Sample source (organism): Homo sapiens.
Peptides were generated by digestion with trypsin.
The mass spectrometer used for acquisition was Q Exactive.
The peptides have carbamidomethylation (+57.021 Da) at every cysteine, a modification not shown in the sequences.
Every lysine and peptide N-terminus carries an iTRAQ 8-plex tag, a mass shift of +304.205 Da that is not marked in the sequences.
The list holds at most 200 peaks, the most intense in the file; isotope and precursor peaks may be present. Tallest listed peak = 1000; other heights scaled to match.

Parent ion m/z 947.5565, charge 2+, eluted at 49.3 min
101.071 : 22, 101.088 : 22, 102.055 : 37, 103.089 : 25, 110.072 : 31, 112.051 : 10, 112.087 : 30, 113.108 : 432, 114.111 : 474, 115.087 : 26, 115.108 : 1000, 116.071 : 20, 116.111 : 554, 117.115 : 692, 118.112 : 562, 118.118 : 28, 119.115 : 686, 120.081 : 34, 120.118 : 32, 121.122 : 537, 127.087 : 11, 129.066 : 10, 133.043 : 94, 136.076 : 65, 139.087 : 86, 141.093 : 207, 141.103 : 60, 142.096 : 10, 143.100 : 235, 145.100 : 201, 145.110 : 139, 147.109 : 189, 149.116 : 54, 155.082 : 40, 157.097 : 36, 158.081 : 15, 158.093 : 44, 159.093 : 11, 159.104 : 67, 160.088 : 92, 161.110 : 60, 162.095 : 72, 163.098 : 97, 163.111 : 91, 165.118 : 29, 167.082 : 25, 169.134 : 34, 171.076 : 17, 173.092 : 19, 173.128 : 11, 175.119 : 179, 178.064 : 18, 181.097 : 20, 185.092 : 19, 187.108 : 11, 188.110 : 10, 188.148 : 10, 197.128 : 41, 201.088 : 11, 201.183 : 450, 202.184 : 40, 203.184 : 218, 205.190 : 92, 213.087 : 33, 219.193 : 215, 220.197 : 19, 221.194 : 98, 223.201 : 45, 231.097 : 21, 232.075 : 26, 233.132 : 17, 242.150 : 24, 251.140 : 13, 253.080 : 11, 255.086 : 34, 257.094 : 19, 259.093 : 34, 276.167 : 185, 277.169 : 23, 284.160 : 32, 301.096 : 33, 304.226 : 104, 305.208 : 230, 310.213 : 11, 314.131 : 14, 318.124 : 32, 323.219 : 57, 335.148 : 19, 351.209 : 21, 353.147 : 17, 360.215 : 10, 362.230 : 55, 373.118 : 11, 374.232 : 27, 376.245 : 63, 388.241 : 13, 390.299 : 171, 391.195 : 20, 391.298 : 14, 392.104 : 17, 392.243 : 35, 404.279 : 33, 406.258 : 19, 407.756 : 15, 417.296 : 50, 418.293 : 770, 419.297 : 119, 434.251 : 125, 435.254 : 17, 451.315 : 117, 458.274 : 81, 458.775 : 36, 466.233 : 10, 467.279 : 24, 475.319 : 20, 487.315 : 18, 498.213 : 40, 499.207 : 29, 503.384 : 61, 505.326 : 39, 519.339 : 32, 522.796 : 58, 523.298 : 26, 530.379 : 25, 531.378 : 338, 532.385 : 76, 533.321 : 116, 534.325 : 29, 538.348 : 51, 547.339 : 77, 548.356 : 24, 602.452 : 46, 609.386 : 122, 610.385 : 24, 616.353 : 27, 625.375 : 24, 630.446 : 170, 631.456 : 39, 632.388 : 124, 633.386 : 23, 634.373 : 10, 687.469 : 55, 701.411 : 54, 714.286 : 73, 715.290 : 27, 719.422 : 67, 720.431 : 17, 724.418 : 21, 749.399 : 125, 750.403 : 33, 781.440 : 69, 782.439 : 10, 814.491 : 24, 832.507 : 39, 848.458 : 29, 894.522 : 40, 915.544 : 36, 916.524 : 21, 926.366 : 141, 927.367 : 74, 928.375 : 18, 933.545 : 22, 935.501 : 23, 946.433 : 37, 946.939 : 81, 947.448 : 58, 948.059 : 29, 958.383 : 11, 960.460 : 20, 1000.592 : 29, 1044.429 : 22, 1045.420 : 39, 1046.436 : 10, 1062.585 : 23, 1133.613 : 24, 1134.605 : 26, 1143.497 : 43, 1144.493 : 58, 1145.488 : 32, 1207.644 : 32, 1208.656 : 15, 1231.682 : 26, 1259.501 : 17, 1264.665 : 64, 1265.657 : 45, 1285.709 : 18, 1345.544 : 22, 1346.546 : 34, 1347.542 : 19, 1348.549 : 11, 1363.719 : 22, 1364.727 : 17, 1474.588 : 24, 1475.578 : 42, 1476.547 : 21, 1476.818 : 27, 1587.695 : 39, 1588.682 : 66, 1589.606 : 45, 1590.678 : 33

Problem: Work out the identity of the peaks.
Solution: y1 451.315 | y2 538.348 | y3 609.386 | y4 724.418 | y5 781.440 | y6 894.522 | y9 1207.644 | y10 1264.665 | y11 1363.719 | y12 1476.818 | b1 418.293 | b2 531.378 | b3 630.446 | b4 687.469 | b7 1000.592 | b10 1285.709 | a1 390.299 | a2 503.384 | a3 602.452 | PSE internal 314.131 | Imm-E 102.055 | reporter 113.108 | reporter 114.111 | reporter 115.108 | reporter 116.111 | reporter 117.115 | reporter 118.112 | reporter 118.118 | reporter 119.115 | reporter 120.118 | reporter 121.122 | b1 13C 419.297 | b2 13C 532.385 | y3 13C 610.385 | y5 13C 782.439 | y9 13C 1208.656 | y11 13C 1364.727

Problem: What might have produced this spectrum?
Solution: {"ILVGPSEIGDASK": "firm"}

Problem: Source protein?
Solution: Filamin-C (FLNC, Q14315), residues 2031 to 2043.

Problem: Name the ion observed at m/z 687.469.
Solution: That peak, m/z 687.469, is b4: the first 4 residues (ILVG), charge 1+.

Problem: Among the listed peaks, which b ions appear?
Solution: b1, b2, b3, b4, b7 and b10.